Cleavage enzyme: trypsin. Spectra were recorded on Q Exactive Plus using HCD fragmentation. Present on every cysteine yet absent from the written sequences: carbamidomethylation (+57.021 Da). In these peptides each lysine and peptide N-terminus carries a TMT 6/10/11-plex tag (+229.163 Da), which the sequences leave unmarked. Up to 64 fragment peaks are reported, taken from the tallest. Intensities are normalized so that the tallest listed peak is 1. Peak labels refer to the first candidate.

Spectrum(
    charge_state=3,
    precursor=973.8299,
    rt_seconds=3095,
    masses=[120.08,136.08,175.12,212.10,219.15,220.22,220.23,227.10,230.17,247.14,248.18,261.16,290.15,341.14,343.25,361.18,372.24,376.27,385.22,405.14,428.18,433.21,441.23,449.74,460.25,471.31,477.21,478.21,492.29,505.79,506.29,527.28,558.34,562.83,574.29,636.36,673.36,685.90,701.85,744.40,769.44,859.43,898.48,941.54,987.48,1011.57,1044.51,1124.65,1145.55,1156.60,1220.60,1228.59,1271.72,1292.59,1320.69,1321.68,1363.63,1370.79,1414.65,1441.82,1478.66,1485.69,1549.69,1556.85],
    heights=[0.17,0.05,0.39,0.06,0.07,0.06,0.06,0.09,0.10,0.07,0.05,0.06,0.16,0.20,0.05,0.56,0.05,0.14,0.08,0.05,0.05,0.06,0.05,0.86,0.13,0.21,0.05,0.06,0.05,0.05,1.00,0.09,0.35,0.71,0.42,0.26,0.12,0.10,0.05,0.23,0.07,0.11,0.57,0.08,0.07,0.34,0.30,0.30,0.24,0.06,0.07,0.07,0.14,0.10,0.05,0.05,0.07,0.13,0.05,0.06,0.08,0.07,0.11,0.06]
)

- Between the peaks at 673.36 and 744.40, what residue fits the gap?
  The interval measures 71.04 and matches alanine (A), residue mass 71.04.

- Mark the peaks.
  imm(F) = 120.08; y1 = 175.12; int. PN = 212.10; int. FV-CO = 219.15; intact tag = 230.17; int. FV = 247.14; int. LF = 261.16; y2 = 290.15; int. PNE = 341.14; y3 = 361.18; b2 = 372.24; int. ADAM[Oxidation] = 405.14; int. SPNE = 428.18; int. FVAD = 433.21; y4 = 460.25; b3 = 471.31; b4 = 558.34; y5 = 574.29; y6 = 673.36; y7 = 744.40; b6 = 769.44; y8 = 859.43; b7 = 898.48; y9 = 987.48; b8 = 1011.57; y10 = 1044.51; b9 = 1124.65; y11 = 1145.55; y12-CH4SO = 1228.59; b10 = 1271.72; y12 = 1292.59; y13 = 1363.63; b11 = 1370.79; y14-CH4SO = 1414.65; b12 = 1441.82; y14 = 1478.66; y15-CH4SO = 1485.69; y15 = 1549.69; b13 = 1556.85

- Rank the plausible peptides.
  #1 AAVSPNEILFVADAM[Oxidation]TGQDAVNVADR 99%

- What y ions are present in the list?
  y1, y2, y3, y4, y5, y6, y7, y8, y9, y10, y11, y12, y13, y14 and y15.

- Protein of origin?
  Signal recognition particle protein (ffh, A0A6P1ZKA0), residues 210 to 235.

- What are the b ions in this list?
  b2, b3, b4, b6, b7, b8, b9, b10, b11, b12 and b13.